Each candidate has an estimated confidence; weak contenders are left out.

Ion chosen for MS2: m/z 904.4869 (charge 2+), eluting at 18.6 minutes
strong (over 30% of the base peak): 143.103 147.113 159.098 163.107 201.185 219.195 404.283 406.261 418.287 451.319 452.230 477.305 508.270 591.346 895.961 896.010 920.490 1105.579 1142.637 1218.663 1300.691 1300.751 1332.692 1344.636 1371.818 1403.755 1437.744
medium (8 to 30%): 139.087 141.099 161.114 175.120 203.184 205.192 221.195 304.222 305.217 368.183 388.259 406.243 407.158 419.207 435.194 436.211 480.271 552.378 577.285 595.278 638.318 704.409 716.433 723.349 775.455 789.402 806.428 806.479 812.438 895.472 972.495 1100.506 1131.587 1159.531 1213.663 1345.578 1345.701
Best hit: LAWHSAGTFDVATK(+304.21) (confident)
Modified residues: an iTRAQ 8-plex tag on K14
Precursor mass error: +1.2 ppm
Intensity explained: 21%
Backbone bonds with an ion: 7 of 13
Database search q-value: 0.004
Measured neutral mass: 1806.959 Da
Ion assignments: 451.319: y1 | 480.271: a4 | 508.270: b4 | 577.285: b5-H2O | 723.349: b7 | 812.438: y12++ | 895.472: p-H2O++ | 895.961: p-NH3++ | 1142.637: y8 | 1213.663: y9 | 1300.691: y10 | 1437.744: y11

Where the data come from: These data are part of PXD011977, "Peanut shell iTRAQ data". Taxon: Arachis hypogaea. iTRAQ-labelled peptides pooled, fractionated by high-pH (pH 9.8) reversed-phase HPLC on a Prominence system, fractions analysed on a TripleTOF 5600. Experimental condition: run type: fraction series; material: shell; extract: high-pH reversed-phase peptide fraction; itraq channels: mixed treatment conditions. For digestion, trypsin was used. The experiment used TripleTOF 5600 as its mass spectrometer.